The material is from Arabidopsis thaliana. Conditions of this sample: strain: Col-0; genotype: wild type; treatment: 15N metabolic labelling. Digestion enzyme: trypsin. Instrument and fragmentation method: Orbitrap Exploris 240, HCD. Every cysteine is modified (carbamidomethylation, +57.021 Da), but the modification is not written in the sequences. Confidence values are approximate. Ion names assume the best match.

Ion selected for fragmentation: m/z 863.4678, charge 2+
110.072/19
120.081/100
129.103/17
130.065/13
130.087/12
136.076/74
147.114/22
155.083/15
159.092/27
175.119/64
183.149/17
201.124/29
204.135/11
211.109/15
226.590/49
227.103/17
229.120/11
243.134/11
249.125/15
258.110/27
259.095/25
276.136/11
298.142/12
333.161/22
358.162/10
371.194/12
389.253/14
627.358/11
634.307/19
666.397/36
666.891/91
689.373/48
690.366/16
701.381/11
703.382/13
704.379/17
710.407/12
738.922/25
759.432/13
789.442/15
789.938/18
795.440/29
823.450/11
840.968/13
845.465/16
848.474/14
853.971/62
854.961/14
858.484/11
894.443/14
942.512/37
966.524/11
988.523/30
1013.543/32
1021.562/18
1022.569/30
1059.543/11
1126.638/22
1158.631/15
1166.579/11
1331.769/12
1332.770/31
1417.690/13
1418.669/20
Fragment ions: 147.114 [y1]; 627.358 [y5]; 795.440 [y7]; 942.512 [y8]; 1013.543 [y9]; 1126.638 [y10]; 229.120 [b2]; 358.162 [b3]; 129.103 [y1-18]; 130.087 [y1-17]; 789.938 [y14-18^2]; 211.109 [b2-18]; 201.124 [a2]; 854.961 [precursor-17^2]; 120.081 [imm(F)]; 136.076 [imm(Y)]
Putative IDs:
1. EVEELLAFPAFLGYK (prob. 99%)
Chemical formula: C84H124N16O23
Monoisotopic mass: 1724.9025 Da
Precursor mass error: +10.7 ppm
Taxon: Arabidopsis thaliana
Neutral mass: 1724.921 Da